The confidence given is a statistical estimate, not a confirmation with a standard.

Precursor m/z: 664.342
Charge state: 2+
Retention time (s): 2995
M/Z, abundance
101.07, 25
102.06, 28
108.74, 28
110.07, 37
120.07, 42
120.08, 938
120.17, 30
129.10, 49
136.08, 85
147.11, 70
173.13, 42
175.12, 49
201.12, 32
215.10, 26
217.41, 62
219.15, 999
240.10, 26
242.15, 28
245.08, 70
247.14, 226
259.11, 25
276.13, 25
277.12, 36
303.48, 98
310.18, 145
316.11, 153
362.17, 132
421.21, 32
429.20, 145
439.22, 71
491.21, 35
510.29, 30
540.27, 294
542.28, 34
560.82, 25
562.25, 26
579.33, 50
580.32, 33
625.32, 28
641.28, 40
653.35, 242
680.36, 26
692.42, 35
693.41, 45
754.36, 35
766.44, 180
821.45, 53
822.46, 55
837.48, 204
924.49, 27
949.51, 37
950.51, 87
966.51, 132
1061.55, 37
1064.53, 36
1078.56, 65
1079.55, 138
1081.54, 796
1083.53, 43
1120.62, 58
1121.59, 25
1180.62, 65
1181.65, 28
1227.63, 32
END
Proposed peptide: FVDEAIITEYK
Conf.: almost certain
Observed mass: 1326.669 Da
Order not fixed by the main ion series: none
Peak annotations: y1 147.11, y2 310.18, y3 439.22, y4 540.27, y5 653.35, y6 766.44, y7 837.48, y8 966.51, y9 1081.54, y10 1180.62, b2 247.14, b3 362.17, b4 491.21, b5 562.25, y1-H2O 129.10, y3-H2O 421.21, y9-NH3 1064.53, a2 219.15, internal VD 215.10, internal DE 245.08, internal DEA 316.11, internal DEAI 429.20, imm. E 102.06, imm. F 120.08, imm. Y 136.08

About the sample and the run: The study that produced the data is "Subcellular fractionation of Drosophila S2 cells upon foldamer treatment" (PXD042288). The origin of the sample is Drosophila melanogaster. Sample conditions: material: cultured cells; medium: Schneider's Drosophila medium; time: 48 h. Cleaved with trypsin. Run on Q Exactive HF, fragmented with HCD.